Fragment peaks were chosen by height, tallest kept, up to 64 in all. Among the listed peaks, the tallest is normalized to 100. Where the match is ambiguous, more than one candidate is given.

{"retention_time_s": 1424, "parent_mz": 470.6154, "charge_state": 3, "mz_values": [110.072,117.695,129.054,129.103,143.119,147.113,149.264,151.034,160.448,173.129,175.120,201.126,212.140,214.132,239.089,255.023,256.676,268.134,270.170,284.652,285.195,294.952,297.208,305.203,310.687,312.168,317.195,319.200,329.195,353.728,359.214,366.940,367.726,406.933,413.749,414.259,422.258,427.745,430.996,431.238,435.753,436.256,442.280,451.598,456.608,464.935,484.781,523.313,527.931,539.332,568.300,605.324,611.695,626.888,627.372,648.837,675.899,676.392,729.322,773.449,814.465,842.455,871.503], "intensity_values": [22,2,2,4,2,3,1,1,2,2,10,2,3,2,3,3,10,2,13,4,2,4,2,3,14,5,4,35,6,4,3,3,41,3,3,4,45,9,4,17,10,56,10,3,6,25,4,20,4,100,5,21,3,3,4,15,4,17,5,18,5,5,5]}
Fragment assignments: [(110.072, "H immonium"), (175.120, "y1"), (214.132, "b4^2"), (270.170, "y5^2"), (310.687, "b6-NH3^2"), (312.168, "y3-NH3"), (319.200, "b6^2"), (329.195, "y3"), (359.214, "b7-NH3^2"), (367.726, "b7^2"), (427.745, "b8-NH3^2"), (435.753, "y8^2"), (436.256, "b8^2"), (442.280, "y4"), (464.935, "precursor-NH3^3"), (484.781, "b9^2"), (523.313, "b5-NH3"), (539.332, "y5"), (627.372, "y12^2"), (676.392, "y6"), (773.449, "y7"), (871.503, "b8")]
Shortlist:
1. RRGGLPPHPLGPR - 99%
Elemental formula: C62H104N24O14
Theoretical neutral mass: 1408.8164 Da
Bond coverage: 9 of 12
Source protein: SH3 domain-binding protein 5-like (SH3BP5L, Q7L8J4)
Residues: 275-287
Organism: Homo sapiens
Observed mass: 1408.824 Da

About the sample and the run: The sample analysed here came from Homo sapiens. The peptides come from proteins digested with trypsin. The spectra were recorded with HCD fragmentation.